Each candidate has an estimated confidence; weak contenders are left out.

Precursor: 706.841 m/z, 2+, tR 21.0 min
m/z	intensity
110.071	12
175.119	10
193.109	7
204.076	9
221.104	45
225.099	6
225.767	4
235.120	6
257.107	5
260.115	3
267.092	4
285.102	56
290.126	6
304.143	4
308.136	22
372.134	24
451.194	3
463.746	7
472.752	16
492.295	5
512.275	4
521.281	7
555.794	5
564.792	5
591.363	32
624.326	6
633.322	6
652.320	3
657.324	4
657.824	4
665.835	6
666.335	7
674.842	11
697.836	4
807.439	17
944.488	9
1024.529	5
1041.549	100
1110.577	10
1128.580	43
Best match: M(ox)HSPHTDVGLFR
Confidence in the match: 99%
Modifications: oxidation on M1 | Theoretical neutral mass: 1411.6667 Da | Matched intensity: 89% | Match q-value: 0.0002
Interpreted peaks:
  1041.549 y(9)
  285.102 b(2)
  221.104 b(2)-CH4SO
  1128.580 y(10)
  591.363 y(5)
  372.134 b(3)
  308.136 b(3)-CH4SO
  807.439 y(7)
  472.752 y(8)++
  110.071 immonium H
  674.842 precursor-CH4SO++
  175.119 y(1)
  1110.577 y(10)-H2O
  944.488 y(8)
  463.746 y(8)-H2O++
  521.281 y(9)++
  633.322 y(11)++
  225.099 int. HS
  235.120 int. PH
  257.107 a(2)
  1024.529 y(9)-NH3
  492.295 y(4)
  555.794 y(10)-H2O++
  564.792 y(10)++
  512.275 y(9)-H2O++
  267.092 b(2)-H2O
  697.836 precursor-H2O++
  451.194 int. PHTD

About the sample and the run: organism=Triticum aestivum. Sample conditions: material: protoplasts; genotype: transient expression of TaSGT1-GFP; treatment: bait TaSGT1-GFP; time: 16 h after transfection; extract: immunoprecipitation eluate. The proteins were cleaved with trypsin. Fragmentation | HCD.